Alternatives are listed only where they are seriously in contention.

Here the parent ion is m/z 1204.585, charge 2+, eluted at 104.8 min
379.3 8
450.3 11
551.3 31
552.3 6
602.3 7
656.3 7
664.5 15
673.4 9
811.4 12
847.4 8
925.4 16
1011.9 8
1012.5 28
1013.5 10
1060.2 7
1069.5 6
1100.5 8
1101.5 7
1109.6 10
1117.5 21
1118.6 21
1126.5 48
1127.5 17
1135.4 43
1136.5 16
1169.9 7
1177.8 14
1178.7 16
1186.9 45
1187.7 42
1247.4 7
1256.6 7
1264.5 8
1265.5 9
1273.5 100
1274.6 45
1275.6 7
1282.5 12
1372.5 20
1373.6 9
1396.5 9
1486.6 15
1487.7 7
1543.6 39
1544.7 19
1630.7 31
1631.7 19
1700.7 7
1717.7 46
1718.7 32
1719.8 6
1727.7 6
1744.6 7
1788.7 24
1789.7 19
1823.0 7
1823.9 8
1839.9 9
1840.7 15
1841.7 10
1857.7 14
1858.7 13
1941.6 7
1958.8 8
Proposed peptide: ATVNSFASSGNVFNSNFITAMTK (near certain)
Share of listed intensity explained: 82% | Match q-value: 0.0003 | Protein match: Peroxidase (KIW84_042540, A0A9D4XB92) | Protein positions: 291-313 | Species: Pisum sativum | Order not shown by the fragments: A1-T2, V3-N4, S5-F6, M21-K23
Identified fragments:
| m/z | ion |
|---|---|
| 1273.5 | y11 |
| 1126.5 | y10 |
| 1717.7 | y16 |
| 1274.6 | y11 isotope |
| 1135.4 | b12 |
| 1543.6 | y14 |
| 1718.7 | y16 isotope |
| 551.3 | y5 |
| 1630.7 | y15 |
| 1012.5 | y9 |
| 1788.7 | y17 |
| 1118.6 | y21^2+ |
| 1117.5 | b12-18 |
| 1372.5 | y12 |
| 1789.7 | y17 isotope |
| 1544.7 | y14 isotope |
| 1631.7 | y15 isotope |
| 1127.5 | y10 isotope |
| 1136.5 | b12 isotope |
| 925.4 | y8 |
| 1486.6 | y13 |
| 1840.7 | b18-17 |
| 664.5 | y6 |
| 1857.7 | b18 |
| 1858.7 | b18 isotope |
| 811.4 | y7 |
| 1282.5 | b13 |
| 450.3 | y4 |
| 1013.5 | y9 isotope |
| 1109.6 | y21-18^2+ |
| 1841.7 | b18-17 isotope |
| 1396.5 | b14 |
| 1265.5 | b13-17 |
| 1373.6 | y12 isotope |
| 673.4 | b7-18 |
| 1839.9 | b18-18 |
| 379.3 | y3 |
| 847.4 | b9-18 |
| 1264.5 | b13-18 |
| 1011.9 | y19^2+ |
| 1958.8 | b19 |
| 1256.6 | y11-17 |
| 1744.6 | b17 |
| 1487.7 | y13 isotope |
| 602.3 | b6-18 |
| 1700.7 | y16-17 |
| 552.3 | y5 isotope |
| 1727.7 | b17-17 |

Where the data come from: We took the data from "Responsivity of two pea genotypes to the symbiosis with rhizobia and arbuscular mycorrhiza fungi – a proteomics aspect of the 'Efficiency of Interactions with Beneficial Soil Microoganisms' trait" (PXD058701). Organism: Lathyrus oleraceus. The study compares root proteome responses of a highly symbiotically responsive pea genotype (k-8274) and a low-responsive genotype (k-3358) grown in non-sterile soil. Plants were left uninoculated, given mineral nitrogen, inoculated with rhizobia, or co-inoculated with rhizobia and arbuscular mycorrhizal fungi, and roots were harvested after four weeks. This deposit holds only a subset of runs (control and rhizobia plus AMF). The sample: strain: k-3358 (low responsive); material: root; treatment: non-inoculated control; time: 4 weeks growth; medium: non-sterile soil. enzyme=trypsin. Spectra from LTQ Orbitrap, fragmentation method CID. MS2 resolution: low (0.5 m/z tolerance).